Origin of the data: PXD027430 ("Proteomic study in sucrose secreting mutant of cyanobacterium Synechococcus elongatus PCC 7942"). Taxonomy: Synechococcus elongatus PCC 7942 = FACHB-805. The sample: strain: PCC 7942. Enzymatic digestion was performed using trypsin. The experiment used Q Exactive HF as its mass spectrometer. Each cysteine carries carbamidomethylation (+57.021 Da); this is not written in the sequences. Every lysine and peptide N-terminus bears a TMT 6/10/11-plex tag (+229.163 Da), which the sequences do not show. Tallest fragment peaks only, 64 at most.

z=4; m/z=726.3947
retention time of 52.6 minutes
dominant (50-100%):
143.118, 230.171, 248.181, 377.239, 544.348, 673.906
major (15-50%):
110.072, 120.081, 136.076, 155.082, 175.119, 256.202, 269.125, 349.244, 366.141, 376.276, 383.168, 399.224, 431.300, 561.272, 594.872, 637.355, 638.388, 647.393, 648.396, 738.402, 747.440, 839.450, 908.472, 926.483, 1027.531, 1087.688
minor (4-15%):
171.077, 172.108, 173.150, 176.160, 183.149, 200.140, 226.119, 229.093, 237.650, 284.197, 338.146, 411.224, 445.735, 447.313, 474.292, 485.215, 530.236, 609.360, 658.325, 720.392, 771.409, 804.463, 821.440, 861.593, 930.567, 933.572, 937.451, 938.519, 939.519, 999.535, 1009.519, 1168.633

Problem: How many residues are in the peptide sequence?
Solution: The peptide is 21 residues long.

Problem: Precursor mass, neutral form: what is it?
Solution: It is 2901.550 Da, since (m/z − 1.00728) × 4 gives that value.

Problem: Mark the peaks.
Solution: 376.276 -> y1 +K, 447.313 -> y2 +A, 861.593 -> y4 +GK, 431.300 -> y4++, 1087.688 -> y6 +PE, 544.348 -> y6++, 594.872 -> y7++ +T, 638.388 -> y8++ +S, 673.906 -> y9++ +A, 747.440 -> y10++ +F, 804.463 -> y11++ +N, 938.519 -> y14++ +PGN, 377.239 -> b1 +F, 474.292 -> b2 +P, 637.355 -> b3 +Y, 738.402 -> b4 +T, 839.450 -> b5 +T, 926.483 -> b6 +S, 1027.531 -> b7 +T, 720.392 -> b4-H2O, 821.440 -> b5-H2O, 908.472 -> b6-H2O, 1009.519 -> b7-H2O, 349.244 -> a1, 609.360 -> a3, 999.535 -> a7, 155.082 -> int PG, 229.093 -> int NN, 269.125 -> int PGN, 383.168 -> int PGNN, 530.236 -> int PGNNF, 120.081 -> imm. F, 136.076 -> imm. Y, 230.171 -> tag ion

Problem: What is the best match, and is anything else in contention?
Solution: FPYTTSTPGNNFASTPEGKAK
Certainty: 99%

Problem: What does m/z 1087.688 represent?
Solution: The ion y6 accounts for m/z 1087.688: the last 6 residues (PEGKAK), charge 1+.